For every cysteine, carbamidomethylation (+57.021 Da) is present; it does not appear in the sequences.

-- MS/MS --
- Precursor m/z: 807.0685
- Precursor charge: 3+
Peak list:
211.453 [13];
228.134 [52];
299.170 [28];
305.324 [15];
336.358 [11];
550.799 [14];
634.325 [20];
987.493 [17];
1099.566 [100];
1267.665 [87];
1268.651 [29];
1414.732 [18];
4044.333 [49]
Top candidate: INAFSAQGTDFPAPQEDKEVVR
Confidence: 90%
Other possibilities: none close
Molecular formula: C106H163N29O36 | Precursor mass error: +0.9 ppm | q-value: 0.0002
What each peak is: 1099.566 y(9) | 1267.665 y(11) | 228.134 b(2) | 299.170 b(3) | 634.325 y(11)++ | 1414.732 y(12) | 987.493 y(18)++

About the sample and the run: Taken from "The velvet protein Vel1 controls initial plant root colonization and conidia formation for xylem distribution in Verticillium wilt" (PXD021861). Source species: Verticillium dahliae JR2. Recorded for this sample: strain: JR2; material: mycelium; medium: potato dextrose medium; time: 72 h growth; extract: GFP-Trap affinity pull-down. Digestion enzyme: trypsin. The measurements were made on Q Exactive HF. Where isotope peaks gave a fragment's charge, it was converted to its singly charged m/z.